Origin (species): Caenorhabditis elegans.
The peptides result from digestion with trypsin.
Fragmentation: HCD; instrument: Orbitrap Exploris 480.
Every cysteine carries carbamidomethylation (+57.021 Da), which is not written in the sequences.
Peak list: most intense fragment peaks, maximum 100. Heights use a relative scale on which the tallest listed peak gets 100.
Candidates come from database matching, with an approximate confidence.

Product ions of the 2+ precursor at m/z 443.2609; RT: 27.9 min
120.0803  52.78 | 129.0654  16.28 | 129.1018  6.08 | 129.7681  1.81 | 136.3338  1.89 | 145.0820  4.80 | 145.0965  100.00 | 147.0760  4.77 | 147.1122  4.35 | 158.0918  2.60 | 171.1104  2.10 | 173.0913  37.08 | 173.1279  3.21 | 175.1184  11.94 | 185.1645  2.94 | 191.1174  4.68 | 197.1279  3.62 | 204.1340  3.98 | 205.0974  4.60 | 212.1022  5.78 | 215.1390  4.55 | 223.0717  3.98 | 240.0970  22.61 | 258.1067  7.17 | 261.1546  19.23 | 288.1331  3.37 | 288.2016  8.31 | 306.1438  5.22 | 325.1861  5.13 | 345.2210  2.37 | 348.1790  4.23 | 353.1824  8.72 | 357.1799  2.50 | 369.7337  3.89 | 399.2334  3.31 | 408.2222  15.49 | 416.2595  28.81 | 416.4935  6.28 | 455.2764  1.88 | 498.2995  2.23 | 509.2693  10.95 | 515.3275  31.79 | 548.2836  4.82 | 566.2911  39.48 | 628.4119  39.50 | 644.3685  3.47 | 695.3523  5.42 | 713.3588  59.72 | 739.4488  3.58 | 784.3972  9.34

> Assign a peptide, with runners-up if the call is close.
* EQLVQLR | 0.98

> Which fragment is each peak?
628.4119	y5
515.3275	y4
416.2595	y3
240.0970	b2-H2O
175.1184	y1
353.1824	b3-H2O
288.2016	y2
258.1067	b2
739.4488	y6-NH3
399.2334	y3-NH3
158.0918	y1-NH3
498.2995	y4-NH3

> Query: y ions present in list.
y1, y2, y3, y4 and y5.

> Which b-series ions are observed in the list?
b2.

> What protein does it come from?
Uncharacterized protein F59B2.8 (F59B2.8, P34483), residues 366 to 372 (other genes whose proteins hold it: 2).